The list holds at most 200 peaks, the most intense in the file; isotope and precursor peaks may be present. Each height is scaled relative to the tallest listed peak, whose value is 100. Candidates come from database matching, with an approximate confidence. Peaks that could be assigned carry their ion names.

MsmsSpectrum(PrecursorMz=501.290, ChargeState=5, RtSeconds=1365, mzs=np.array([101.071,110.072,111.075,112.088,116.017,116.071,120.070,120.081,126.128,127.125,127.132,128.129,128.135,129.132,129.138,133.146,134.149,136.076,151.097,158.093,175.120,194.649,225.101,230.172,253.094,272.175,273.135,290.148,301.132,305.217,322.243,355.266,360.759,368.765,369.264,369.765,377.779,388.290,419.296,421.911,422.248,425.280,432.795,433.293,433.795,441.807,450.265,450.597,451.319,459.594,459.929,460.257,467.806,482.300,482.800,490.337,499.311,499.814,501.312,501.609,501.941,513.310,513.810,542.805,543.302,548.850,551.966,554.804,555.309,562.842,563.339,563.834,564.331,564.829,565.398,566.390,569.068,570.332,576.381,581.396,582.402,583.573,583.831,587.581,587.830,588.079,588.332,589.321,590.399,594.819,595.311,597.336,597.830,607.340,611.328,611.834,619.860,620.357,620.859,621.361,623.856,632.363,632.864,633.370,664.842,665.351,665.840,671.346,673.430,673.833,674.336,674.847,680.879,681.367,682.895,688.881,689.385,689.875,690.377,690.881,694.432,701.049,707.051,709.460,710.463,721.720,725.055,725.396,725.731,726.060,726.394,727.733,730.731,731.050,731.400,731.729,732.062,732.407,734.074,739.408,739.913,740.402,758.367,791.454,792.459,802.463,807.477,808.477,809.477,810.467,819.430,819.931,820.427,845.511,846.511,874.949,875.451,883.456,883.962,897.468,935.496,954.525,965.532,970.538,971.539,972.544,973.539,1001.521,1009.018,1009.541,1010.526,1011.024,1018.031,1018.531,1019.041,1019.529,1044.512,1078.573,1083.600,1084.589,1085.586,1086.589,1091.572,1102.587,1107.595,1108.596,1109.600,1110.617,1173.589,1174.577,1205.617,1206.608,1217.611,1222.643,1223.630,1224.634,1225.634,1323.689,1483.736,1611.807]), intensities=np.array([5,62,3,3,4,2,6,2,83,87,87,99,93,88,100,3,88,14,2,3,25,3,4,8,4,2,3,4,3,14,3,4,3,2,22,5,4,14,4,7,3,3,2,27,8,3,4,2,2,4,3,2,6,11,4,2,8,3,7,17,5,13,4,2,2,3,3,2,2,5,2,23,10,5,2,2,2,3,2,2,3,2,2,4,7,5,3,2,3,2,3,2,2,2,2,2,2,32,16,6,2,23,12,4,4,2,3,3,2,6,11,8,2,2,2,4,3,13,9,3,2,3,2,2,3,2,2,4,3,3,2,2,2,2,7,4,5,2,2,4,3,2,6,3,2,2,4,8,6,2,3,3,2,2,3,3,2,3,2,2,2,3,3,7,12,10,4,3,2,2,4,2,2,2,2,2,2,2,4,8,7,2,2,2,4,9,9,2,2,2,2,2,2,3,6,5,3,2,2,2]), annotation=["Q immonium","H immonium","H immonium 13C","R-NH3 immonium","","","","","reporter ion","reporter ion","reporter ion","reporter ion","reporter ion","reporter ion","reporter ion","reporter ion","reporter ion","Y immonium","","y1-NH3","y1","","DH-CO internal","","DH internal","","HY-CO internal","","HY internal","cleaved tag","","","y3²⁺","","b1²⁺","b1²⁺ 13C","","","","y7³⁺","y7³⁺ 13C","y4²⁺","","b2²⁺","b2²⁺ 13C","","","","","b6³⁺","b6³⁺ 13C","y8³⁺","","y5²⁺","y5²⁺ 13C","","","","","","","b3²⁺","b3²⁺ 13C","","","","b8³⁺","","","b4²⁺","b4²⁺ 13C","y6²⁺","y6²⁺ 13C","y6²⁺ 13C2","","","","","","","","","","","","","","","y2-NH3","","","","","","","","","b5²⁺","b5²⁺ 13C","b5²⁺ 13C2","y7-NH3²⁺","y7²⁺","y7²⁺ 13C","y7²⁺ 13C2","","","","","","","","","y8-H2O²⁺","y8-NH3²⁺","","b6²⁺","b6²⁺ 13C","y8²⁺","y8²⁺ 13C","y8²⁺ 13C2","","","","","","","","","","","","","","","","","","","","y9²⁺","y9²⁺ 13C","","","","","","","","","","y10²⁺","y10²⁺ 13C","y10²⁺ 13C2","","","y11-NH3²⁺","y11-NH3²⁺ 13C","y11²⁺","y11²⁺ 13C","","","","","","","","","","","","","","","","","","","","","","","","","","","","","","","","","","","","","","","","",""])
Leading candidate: (tmtpro)-K(tmtpro)QC(cam)VDHYNEIK(tmtpro)R 0.99
Modified residues: a TMTpro tag on the N-terminus, a TMTpro tag on K1, carbamidomethylation on C3 and a TMTpro tag on K11
Calculated monoisotopic mass: 2501.3994 Da
Backbone bonds with an ion: 10 of 11
From protein: NADH dehydrogenase [ubiquinone] 1 alpha subcomplex subunit 10, mitochondrial (Ndufa10, Q99LC3)
Residues the ladder does not order: I10-K11

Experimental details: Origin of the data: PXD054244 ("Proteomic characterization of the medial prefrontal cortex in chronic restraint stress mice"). Sample origin: Mus musculus. Experimental condition: material: medial prefrontal cortex. Protein cleavage by trypsin. Instrument: Orbitrap Fusion Lumos.